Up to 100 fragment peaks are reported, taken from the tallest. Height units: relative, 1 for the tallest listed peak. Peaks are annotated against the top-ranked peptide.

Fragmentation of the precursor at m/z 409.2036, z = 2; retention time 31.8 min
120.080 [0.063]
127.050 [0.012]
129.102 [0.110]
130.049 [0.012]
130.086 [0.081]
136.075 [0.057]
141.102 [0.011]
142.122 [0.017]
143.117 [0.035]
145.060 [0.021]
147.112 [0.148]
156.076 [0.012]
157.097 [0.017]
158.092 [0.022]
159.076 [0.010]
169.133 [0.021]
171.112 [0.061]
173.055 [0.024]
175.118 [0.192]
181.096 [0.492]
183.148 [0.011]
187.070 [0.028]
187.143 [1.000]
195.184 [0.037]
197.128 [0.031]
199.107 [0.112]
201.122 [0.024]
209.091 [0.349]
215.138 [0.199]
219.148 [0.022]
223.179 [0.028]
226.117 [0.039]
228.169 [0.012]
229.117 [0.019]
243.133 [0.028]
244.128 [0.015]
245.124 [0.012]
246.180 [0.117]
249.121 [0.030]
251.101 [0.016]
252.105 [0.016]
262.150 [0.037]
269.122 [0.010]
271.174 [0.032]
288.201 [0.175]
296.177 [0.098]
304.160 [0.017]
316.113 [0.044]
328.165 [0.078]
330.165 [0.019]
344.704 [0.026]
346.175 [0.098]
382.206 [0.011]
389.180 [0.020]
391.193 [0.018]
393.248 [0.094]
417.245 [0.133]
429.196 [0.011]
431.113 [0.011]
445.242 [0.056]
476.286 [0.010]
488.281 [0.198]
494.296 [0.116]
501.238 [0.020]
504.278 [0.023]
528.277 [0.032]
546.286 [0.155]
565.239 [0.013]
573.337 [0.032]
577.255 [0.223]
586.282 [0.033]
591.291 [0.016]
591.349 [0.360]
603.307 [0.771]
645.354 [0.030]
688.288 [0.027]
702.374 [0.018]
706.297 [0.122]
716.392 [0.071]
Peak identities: 175.118 [y1]; 304.160 [y2]; 417.245 [y3]; 546.286 [y4]; 645.354 [y5]; 702.374 [y6]; 173.055 [b2]; 158.092 [y1-NH3]; 528.277 [y4-H2O]; 145.060 [a2]; 244.128 [a3]
Candidate: DGVEIER 90%
Chemical formula: C33H56N10O14; Calculated mass: 816.3977 Da; Precursor error: -6.2 ppm; Backbone bonds with an ion: 6 of 6; Protein: Titin (Ttn, A2ASS6); Observed mass: 816.393 Da; Residues whose order the peaks leave open: none

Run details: The biological source of the sample is Mus musculus. Proteolysis was carried out with trypsin. Setup: Q Exactive HF, HCD.